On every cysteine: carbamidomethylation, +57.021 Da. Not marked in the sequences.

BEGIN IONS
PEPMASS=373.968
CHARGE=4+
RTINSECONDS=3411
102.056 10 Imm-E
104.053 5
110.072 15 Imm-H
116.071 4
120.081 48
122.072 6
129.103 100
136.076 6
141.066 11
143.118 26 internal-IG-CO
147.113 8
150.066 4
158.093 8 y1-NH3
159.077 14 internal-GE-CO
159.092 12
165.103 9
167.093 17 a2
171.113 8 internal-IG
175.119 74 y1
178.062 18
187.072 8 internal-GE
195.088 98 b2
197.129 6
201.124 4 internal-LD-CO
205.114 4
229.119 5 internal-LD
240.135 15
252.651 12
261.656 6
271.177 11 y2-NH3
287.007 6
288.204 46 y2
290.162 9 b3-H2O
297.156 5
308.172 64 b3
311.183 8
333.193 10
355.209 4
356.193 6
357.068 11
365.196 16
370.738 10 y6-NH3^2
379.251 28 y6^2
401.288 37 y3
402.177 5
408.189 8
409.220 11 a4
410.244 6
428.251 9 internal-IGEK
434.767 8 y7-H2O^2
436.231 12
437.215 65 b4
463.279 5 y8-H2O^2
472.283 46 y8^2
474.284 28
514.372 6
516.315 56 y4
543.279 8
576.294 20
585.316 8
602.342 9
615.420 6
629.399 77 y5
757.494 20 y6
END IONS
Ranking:
  GHLEIGEKLDIIR	near certain
Mods: none
Formula: C66H113N19O20
Theoretical neutral mass: 1491.8409 Da
Bond coverage: 10 of 12
Species: Homo sapiens
Precursor neutral mass: 1491.843 Da

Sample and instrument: The sample analysed here came from Homo sapiens. Experimental condition: material: bladder tissue; method: LC-MS/MS, Q Exactive HF. Protease: trypsin. The spectra were recorded with HCD fragmentation.